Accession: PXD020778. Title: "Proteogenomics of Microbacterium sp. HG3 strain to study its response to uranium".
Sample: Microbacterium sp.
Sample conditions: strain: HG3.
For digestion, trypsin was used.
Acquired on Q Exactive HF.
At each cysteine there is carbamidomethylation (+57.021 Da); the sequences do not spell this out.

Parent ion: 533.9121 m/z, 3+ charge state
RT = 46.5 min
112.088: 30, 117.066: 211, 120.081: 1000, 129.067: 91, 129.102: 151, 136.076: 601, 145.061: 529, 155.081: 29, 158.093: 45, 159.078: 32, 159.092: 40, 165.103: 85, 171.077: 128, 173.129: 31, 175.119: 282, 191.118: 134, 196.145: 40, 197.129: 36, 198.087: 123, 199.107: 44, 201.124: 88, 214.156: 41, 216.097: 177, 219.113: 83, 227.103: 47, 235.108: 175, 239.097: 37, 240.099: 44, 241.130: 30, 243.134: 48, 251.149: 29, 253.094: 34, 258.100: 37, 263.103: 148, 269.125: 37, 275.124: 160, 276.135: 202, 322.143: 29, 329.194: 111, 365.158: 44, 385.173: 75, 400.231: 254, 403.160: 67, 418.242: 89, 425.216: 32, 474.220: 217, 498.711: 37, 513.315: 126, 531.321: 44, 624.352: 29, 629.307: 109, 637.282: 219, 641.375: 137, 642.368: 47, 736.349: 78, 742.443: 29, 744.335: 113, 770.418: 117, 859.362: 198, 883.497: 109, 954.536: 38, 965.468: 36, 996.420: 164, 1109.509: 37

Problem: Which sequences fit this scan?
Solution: SGAFQIHDDGFYSR, 99%

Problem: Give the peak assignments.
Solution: 175.119: y1 | 425.216: y3 | 629.307: y5 | 744.335: y6 | 859.362: y7 | 996.420: y8 | 498.711: y8^2+ | 1109.509: y9 | 145.061: b2 | 216.097: b3 | 158.093: y1-NH3 | 198.087: b3-H2O | 117.066: a2 | 129.067: internal-GA | 191.118: internal-AF-CO | 219.113: internal-AF | 251.149: internal-IH | 253.094: internal-HD | 276.135: internal-FQ | 112.088: imm R-NH3 | 120.081: imm F | 136.076: imm Y

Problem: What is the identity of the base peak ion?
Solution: What appears at m/z 120.081 is imm F, namely the immonium ion of phenylalanine.

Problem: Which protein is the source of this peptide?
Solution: Alanine racemase (MLI01_13190, A0A4Y4B828, Microbacterium maritypicum), residues 273 to 286; it is shared, with other genes numbering 3.

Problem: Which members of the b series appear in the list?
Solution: b2 and b3.